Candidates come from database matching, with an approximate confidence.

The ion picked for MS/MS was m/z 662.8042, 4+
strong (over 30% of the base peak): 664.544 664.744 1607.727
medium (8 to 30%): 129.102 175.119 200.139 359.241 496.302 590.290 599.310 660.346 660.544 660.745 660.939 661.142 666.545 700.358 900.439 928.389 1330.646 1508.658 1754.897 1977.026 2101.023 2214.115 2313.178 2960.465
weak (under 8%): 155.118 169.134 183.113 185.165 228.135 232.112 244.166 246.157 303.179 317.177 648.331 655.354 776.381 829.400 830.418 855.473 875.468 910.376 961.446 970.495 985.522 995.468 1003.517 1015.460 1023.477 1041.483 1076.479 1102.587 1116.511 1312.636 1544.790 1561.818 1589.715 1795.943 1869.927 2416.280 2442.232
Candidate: FNAHGDANTIVCNSKDGGAWGTEQR
Estimated confidence: fairly high, 90%
Modifications: none | Chemical formula: C110H166N36O39S | Calculated mass: 2647.1834 Da | Mass error: +1.6 ppm | Backbone bonds with an ion: 8 of 24 | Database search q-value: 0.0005 | Source protein: Galectin (LGALS1, A0A0D9R4M2) | Order not fixed by the main ion series: F1-T9, C12-K15, G17-W20, G21-E23
Peak annotations: y1 = 175.119 | y2 = 303.179 | y5 = 590.290 | y9 = 961.446 | y10 = 1076.479 | y14 = 1508.658 | y15 = 1607.727 | b9 = 928.389 | b10 = 1041.483 | y7-H2O = 829.400 | y15-H2O = 1589.715 | y19-NH3(2+) = 995.468 | b9-H2O = 910.376

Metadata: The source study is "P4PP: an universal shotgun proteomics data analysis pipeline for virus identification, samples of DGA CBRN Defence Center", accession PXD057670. A shotgun proteomics data analysis pipeline and database were developed to identify human-infectious virus species from proteomic data. For evaluation, supernatants of Vero cell cultures infected with three Togaviridae (Rio Negro, Sindbis and Pixuna virus) and a negative sample were analysed. Experimental condition: strain: Vero; material: cell culture supernatant; extract: SP3 bead-based trypsin digest. Cleaved with trypsin. Run on Q Exactive.